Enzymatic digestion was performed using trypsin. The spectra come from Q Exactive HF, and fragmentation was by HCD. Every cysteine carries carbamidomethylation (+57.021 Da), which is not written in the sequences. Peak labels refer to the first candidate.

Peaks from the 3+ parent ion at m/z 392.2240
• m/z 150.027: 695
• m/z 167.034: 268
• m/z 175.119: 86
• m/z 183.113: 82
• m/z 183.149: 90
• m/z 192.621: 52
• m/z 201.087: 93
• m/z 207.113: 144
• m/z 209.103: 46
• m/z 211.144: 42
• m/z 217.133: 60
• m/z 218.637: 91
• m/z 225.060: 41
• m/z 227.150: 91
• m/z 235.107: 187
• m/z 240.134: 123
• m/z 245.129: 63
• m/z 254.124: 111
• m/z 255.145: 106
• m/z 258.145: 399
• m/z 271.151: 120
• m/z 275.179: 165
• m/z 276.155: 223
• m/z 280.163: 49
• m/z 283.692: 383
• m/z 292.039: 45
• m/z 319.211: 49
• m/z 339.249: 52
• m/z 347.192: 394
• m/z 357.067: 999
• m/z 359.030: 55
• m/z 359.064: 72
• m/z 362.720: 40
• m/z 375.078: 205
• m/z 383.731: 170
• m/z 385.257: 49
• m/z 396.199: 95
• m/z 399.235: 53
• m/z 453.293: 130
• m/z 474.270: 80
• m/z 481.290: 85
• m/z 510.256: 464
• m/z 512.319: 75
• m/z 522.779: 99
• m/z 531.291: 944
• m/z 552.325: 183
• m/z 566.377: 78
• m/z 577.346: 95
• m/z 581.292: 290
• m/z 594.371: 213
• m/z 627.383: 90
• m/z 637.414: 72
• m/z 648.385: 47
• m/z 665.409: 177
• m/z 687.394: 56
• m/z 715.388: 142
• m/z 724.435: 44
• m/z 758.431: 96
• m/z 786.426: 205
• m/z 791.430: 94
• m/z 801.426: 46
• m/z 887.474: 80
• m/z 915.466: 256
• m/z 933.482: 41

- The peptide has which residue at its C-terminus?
  Lysine [K].

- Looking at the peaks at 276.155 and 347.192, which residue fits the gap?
  Peak-to-peak difference 71.037; matches alanine (A), residue mass 71.037.

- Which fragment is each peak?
  276.155 y2 +EK, 347.192 y3 +A, 510.256 y4 +Y, 581.292 y5 +A, 791.430 y7 +PL, 474.270 y8++ +R, 531.291 y9++ +N, 192.621 b3++ +LNR, 481.290 b4 +P, 594.371 b5 +L, 665.409 b6 +A, 258.145 y2-H2O, 522.779 y9-NH3++, 577.346 b5-NH3, 648.385 b6-NH3, 453.293 a4, 566.377 a5, 637.414 a6

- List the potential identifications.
  LNRPLAYAEK (0.99)

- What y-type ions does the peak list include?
  y2, y3, y4, y5, y7, y8 and y9.

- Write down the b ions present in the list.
  b3, b4, b5 and b6.

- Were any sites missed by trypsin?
  Missed sites: 0.